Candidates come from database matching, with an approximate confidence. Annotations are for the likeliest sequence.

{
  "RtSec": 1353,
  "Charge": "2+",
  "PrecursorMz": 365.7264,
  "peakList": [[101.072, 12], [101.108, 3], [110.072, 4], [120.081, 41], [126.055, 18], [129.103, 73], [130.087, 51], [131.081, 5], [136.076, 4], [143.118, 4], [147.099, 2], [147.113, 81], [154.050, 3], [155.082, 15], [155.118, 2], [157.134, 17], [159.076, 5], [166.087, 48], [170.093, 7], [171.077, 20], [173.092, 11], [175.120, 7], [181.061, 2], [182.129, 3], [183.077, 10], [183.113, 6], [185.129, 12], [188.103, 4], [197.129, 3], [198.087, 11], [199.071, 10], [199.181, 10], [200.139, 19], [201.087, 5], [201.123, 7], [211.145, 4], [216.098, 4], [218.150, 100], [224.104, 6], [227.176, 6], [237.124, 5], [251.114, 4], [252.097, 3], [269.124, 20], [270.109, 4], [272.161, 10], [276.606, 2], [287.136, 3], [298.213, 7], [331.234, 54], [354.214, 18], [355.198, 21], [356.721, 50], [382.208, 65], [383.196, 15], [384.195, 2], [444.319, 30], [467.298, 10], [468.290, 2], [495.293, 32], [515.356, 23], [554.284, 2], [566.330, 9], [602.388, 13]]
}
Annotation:
101.072: a1
101.108: immonium K
129.103: y1-H2O
130.087: y1-NH3
131.081: int. SA-CO
147.113: y1
157.134: int. AL-CO
159.076: int. SA
185.129: int. AL
188.103: a2
198.087: b2-H2O
199.071: b2-NH3
199.181: int. LI-CO
200.139: y2-H2O
201.123: y2-NH3
216.098: b2
218.150: y2
227.176: int. LI
269.124: b3-H2O
270.109: b3-NH3
272.161: int. SAL
287.136: b3
298.213: int. ALI
331.234: y3
356.721: p-H2O(2+)
382.208: b4-H2O
383.196: b4-NH3
444.319: y4
495.293: b5-H2O
515.356: y5
566.330: b6-H2O
602.388: y6
Putative peptide: QSALIAK
Confidence in the match: 80%
Runners-up: QSAIIAK (15%)
Measured neutral mass: 729.438 Da

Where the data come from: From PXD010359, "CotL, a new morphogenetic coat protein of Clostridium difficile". Sampled organism(s): Clostridioides difficile 630. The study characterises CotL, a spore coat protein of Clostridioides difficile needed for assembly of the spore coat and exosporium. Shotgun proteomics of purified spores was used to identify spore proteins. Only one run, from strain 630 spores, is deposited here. Spore protein pellets in 8 M urea/100 mM NH4HCO3, sonicated, reduced (TCEP), alkylated (iodoacetamide), digested with Lys-C then trypsin, C18 desalted; nLC-1000 coupled to Q Exactive HF, DDA. The sample: strain: 630; material: spores; extract: total spore proteins, urea 8 M. Digestion enzyme: trypsin. Which instrument and fragmentation? Q Exactive HF and HCD.